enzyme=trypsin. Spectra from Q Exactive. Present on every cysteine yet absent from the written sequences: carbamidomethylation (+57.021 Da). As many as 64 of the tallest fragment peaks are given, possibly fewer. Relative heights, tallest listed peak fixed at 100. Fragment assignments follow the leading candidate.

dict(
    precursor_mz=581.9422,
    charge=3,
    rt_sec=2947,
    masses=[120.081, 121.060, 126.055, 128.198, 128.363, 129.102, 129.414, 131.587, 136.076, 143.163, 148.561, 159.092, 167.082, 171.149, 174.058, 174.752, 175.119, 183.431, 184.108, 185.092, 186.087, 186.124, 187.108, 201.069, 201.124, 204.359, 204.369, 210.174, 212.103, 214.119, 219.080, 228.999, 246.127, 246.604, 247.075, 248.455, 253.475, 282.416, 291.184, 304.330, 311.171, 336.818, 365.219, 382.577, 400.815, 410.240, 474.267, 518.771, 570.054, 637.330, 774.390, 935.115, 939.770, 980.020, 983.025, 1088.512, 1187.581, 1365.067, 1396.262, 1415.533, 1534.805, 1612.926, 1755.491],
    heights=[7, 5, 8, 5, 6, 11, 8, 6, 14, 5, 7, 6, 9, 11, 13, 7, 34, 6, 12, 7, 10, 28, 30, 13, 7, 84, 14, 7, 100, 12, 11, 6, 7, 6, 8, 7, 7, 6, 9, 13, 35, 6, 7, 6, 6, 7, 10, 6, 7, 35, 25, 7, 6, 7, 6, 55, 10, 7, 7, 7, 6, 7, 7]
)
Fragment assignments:
175.119	y1 +R
474.267	y4 +EVA
637.330	y5 +Y
774.390	y6 +H
1088.512	y9 +GQE
1187.581	y10 +V
247.075	b2 +MD
219.080	a2
311.171	internal-PNV
410.240	internal-PNVV
136.076	Imm-Y
Proposed sequence: MDPNVVGQEHYEVAR
Confidence in the match: firm, 99%
Calculated mass: 1742.8046 Da; Matched intensity: 28%; Measured neutral mass: 1742.805 Da; Cleavage: one end was not made by the enzyme